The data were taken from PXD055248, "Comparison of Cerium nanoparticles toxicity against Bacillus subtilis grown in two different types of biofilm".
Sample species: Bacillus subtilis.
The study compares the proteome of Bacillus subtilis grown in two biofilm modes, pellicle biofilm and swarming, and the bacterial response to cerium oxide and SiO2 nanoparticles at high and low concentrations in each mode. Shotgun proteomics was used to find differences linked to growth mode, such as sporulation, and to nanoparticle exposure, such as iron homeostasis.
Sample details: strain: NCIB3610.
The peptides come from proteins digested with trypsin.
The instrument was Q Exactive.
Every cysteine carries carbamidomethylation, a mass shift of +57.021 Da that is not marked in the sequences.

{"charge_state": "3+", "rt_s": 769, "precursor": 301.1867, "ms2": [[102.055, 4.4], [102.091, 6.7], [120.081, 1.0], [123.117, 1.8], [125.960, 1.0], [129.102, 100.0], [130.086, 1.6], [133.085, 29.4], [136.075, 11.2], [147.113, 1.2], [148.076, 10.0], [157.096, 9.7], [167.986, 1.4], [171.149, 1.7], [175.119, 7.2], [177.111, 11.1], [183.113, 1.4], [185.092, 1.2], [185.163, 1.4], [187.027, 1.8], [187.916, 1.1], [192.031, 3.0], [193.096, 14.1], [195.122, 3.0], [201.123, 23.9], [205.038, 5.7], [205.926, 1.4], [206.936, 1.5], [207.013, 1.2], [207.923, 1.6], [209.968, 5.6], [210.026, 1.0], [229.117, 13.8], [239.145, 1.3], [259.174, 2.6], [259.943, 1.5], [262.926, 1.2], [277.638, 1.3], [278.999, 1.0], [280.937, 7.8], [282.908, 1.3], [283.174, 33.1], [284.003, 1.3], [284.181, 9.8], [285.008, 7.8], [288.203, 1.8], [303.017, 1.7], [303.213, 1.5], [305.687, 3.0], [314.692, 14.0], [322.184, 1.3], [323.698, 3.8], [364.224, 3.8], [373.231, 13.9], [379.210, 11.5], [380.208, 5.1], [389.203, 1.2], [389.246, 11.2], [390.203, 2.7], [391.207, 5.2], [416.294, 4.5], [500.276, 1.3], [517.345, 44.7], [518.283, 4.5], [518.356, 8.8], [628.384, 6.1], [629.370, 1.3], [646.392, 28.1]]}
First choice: GVVETLRK
Probability: 99%
Modified residues: none
Error: -1.1 ppm
Intensity explained: 52%
Backbone bonds with an ion: 6 of 7
Organism: Bacillus subtilis
Measured neutral mass: 900.538 Da
Residues whose order the peaks leave open: G1-V2
Explained peaks: 147.11 = y1 | 303.21 = y2 | 416.29 = y3 | 517.35 = y4 | 259.17 = y4(2+) | 646.39 = y5 | 323.70 = y5(2+) | 373.23 = y6(2+) | 157.10 = b2 | 130.09 = y1-NH3 | 628.38 = y5-H2O | 629.37 = y5-NH3 | 314.69 = y5-H2O(2+) | 364.22 = y6-H2O(2+) | 129.10 = a2 | 201.12 = internal VE-CO | 229.12 = internal VE | 102.06 = imm E